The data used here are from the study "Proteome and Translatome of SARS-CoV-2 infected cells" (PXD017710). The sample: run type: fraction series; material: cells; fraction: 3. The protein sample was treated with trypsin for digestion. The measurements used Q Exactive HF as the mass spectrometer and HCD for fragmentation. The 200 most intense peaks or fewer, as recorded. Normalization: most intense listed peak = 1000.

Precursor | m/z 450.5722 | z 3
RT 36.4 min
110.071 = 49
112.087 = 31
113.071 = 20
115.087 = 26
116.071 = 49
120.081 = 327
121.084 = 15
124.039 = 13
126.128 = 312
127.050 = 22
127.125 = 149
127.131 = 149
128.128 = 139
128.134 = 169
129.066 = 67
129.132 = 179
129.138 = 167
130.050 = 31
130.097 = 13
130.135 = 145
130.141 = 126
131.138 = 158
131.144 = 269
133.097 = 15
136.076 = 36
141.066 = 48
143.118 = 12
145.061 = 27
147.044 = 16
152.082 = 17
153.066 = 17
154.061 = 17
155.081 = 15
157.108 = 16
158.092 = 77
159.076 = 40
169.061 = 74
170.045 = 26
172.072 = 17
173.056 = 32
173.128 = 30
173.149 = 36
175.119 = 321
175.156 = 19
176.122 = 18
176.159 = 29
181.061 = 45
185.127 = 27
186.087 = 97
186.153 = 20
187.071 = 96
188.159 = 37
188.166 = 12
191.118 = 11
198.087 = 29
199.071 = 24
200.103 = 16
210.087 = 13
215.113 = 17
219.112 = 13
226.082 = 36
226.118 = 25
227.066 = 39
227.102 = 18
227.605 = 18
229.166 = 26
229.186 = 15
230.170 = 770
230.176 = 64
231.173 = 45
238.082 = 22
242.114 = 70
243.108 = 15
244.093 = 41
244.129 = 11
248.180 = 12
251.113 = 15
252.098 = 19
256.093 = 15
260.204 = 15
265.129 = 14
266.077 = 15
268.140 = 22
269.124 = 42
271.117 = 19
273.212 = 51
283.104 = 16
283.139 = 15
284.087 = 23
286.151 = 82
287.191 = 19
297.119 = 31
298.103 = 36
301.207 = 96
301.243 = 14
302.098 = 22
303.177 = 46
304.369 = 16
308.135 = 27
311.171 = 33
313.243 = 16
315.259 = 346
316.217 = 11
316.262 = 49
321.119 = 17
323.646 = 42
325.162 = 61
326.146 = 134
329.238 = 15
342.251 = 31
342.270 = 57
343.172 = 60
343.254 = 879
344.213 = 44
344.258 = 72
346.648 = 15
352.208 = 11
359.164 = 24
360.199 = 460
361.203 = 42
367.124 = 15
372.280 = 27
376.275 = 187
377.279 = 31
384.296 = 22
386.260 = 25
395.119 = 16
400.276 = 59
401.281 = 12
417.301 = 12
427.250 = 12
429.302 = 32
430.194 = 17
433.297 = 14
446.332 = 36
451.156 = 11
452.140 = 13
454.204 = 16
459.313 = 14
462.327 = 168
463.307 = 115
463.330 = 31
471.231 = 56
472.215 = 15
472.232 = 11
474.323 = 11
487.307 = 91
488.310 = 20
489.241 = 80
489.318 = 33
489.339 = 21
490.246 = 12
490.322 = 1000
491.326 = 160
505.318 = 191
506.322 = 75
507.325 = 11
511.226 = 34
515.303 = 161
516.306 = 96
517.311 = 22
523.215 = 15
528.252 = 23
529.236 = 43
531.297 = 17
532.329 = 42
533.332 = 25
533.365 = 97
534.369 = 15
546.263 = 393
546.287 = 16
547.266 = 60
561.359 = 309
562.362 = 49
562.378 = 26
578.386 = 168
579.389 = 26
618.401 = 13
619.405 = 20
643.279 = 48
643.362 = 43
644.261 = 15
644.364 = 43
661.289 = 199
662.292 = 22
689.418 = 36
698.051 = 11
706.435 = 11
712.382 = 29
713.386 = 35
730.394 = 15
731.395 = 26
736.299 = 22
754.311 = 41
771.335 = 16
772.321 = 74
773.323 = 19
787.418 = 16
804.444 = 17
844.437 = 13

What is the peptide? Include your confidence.
[TMT6plex]-IFAQDGEGQR
Confidence in the match: firm
Next best: none found

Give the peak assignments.
b2	490.32
b1	343.25
cleaved tag	230.17
y3	360.20
y5	546.26
a1	315.26
imm. F	120.08
y1	175.12
tag reporter	126.13
b3	561.36
tag reporter	131.14
y6	661.29
tag reporter	129.13
tag reporter	128.13
a2	462.33
tag reporter	129.14
b2 13C	491.33
tag reporter	131.14
tag reporter	127.13
tag reporter	127.13
tag reporter	130.14
tag reporter	128.13
tag reporter	130.14
internal-GQ	186.09
a3	533.37
internal-GE	187.07
y2-NH3	286.15
y4	489.24
y1-NH3	158.09
internal-GE-H2O	169.06
y7-NH3	772.32
b1 13C	344.26
y5 13C	547.27
y3-NH3	343.17
y4-H2O	471.23
b3 13C	562.36
a1 13C	316.26
y6-H2O	643.28
y2	303.18
cleaved tag 13C	231.17
y5-NH3	529.24
y3 13C	361.20
internal-QD	244.09
internal-GE-CO	159.08
b4	689.42
internal-DG	173.06
imm. R-NH3	112.09
a2 13C	463.33
internal-DG-CO	145.06
internal-DGE-H2O	284.09
y5-H2O	528.25
y6 13C	662.29
internal-DGE	302.10
y7-NH3 13C	773.32
y1 13C	176.12
b5	804.44
y7-H2O	771.34
internal-AQ	200.10
b5-NH3	787.42
y1-H2O	157.11
a3 13C	534.37
y6-NH3	644.26
imm. F 13C	121.08
y4-NH3	472.22
b6-NH3	844.44
internal-FA	219.11
y4 13C	490.25
y4-H2O 13C	472.23
internal-FA-CO	191.12
Probable second peptide in the scan: [TMT6plex]-AVDQSIEK[TMT6plex], 3+, precursor 449.93. Ions: y1 376.28, b2 400.28, y2 505.32, b3 515.30, y3 618.40, b4 643.36, b5 730.39